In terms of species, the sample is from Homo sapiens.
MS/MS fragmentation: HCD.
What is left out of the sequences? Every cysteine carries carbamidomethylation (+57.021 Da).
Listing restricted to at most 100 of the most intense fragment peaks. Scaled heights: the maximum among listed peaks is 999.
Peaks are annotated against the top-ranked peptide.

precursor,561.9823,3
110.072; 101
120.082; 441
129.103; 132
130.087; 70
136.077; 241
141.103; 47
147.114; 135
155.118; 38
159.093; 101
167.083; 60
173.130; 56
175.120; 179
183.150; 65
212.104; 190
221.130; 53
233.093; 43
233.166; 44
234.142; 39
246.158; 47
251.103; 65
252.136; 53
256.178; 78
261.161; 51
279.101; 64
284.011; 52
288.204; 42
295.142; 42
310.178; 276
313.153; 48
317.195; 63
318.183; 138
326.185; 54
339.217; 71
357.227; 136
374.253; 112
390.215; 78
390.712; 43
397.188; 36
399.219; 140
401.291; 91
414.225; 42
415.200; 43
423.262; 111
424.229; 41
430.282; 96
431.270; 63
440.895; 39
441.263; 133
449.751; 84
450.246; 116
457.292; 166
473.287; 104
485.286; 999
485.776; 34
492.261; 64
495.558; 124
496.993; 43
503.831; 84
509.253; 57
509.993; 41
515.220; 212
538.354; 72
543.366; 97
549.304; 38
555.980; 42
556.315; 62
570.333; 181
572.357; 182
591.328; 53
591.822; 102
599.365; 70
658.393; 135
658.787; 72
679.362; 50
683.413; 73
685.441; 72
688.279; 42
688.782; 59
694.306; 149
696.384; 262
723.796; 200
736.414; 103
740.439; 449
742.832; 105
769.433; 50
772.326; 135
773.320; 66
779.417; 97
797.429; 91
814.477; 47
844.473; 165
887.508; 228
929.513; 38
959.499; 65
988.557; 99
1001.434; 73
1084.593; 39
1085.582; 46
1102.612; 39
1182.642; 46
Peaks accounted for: 147.114 y1 +K; 310.178 y2 +Y; 423.262 y3 +L; 570.333 y4 +F; 683.413 y5 +L; 740.439 y6 +G; 887.508 y7 +F; 988.557 y8 +T; 256.178 b2 +RV; 357.227 b3 +T; 485.286 b4 +Q; 696.384 b6 +PN; 797.429 b7 +T; 399.219 b7²⁺; 129.103 y1-H2O; 130.087 y1-NH3; 485.776 y8-H2O²⁺; 1084.593 y9-H2O; 1085.582 y9-NH3; 591.328 y10-H2O²⁺; 591.822 y10-NH3²⁺; 339.217 b3-H2O; 234.142 b4-H2O²⁺; 679.362 b6-NH3; 779.417 b7-H2O; 390.215 b7-H2O²⁺; 492.261 b9-H2O²⁺; 457.292 a4; 769.433 a7; 555.980 precursor-H2O³⁺; 212.104 int(PN); 233.166 int(LF-CO); 261.161 int(LF); 295.142 int(PNT-H2O); 313.153 int(PNT); 318.183 int(FGL); 424.229 int(FLY); 431.270 int(GLFL); 120.082 imm F; 136.077 imm Y; 556.315 precursor-H2O³⁺ iso1
Interpretation: RVTQPNTFGLFLYK (confident)
Molecular formula: C80H122N20O20; Precursor mass error: +6.3 ppm; Share of listed intensity explained: 55%; Protein: Ras and Rab interactor 1 (RIN1, Q13671); Protein's organism: Homo sapiens; Order not shown by the fragments: R1-V2, P5-N6